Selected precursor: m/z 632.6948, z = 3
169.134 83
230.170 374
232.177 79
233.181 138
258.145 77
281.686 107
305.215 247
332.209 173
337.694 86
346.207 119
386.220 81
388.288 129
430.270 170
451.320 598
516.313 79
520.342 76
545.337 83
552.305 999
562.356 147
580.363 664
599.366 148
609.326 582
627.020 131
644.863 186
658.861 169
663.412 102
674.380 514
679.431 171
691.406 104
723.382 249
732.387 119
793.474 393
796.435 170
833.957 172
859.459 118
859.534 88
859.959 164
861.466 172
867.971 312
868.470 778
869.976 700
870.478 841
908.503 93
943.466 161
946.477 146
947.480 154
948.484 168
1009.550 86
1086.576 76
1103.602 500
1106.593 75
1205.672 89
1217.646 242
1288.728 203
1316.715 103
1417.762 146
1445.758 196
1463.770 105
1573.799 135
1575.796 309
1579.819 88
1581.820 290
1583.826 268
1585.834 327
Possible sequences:
#1 (tmtpro)-TREPVTDNVEK(tmtpro), confident, 99%
PTMs: a TMTpro tag on the N-terminus and a TMTpro tag on K11
Molecular formula: C69[13C]14H140N18[15N]4O27
Theoretical neutral mass: 1895.0609 Da
Error: +0.9 ppm
Organism: Homo sapiens
Residues the ladder does not order: T1-R2, P4-V5
Ion assignments:
b2++	281.686
tag ion	305.215
b3-NH3++	337.694
b3++	346.207
b4-NH3++	386.220
y1	451.320
b2-NH3	545.337
b7++	552.305
y2-H2O	562.356
y2	580.363
b8++	609.326
precursor-NH3+++	627.020
b9++	658.861
a3	663.412
b3-NH3	674.380
y3	679.431
b3	691.406
b10++	723.382
y4	793.474
y5	908.503
y6	1009.550
b7-NH3	1086.576
b7	1103.602
y8	1205.672
b8	1217.646
b9	1316.715
a10	1417.762
b10	1445.758

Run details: Host proteins cross-linked to influenza A haemagglutinin were knocked down by siRNA in A549 cells, and the effect on the host proteome and on haemagglutinin glycosylation after infection was measured. Full proteome and glycopeptide-enriched samples were TMT-labelled, pooled and pre-fractionated before LC-MS/MS; these runs are full-proteome fractions of one TMT set. Sample conditions: organism: Homo sapiens; influenza A virus; strain: A549; material: cells; fraction: F13. The protease here was trypsin. Fragmentation mode: HCD.